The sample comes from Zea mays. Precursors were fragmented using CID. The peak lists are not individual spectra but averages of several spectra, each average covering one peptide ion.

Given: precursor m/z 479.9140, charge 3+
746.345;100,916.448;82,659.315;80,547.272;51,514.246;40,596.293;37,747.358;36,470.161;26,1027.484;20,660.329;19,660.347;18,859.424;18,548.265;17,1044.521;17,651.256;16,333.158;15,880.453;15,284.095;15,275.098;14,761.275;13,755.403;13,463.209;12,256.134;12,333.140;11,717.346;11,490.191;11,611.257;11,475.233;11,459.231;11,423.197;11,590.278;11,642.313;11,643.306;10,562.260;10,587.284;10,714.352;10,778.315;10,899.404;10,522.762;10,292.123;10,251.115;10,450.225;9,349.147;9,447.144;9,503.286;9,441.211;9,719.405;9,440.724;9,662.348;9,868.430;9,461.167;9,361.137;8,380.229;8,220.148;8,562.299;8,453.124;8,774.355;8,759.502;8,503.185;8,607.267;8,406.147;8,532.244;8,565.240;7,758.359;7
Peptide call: VFFQGISPSHYR
Match confidence: 99%
Mods: none
Molecular formula: C68H96N18O17
Calculated mass: 1436.7201 Da
Matched peaks:
746.345  y6
916.448  y8
659.315  y5
514.246  y9-NH3²⁺
596.293  y10²⁺
747.358  y6 isotope
1027.484  y9-NH3
660.329  y5 isotope
859.424  y7
1044.521  y9
475.233  y3
423.197  internal FFQ
562.260  y4
587.284  y10-H2O²⁺
899.404  y8-NH3
522.762  y9²⁺
450.225  y8-NH3²⁺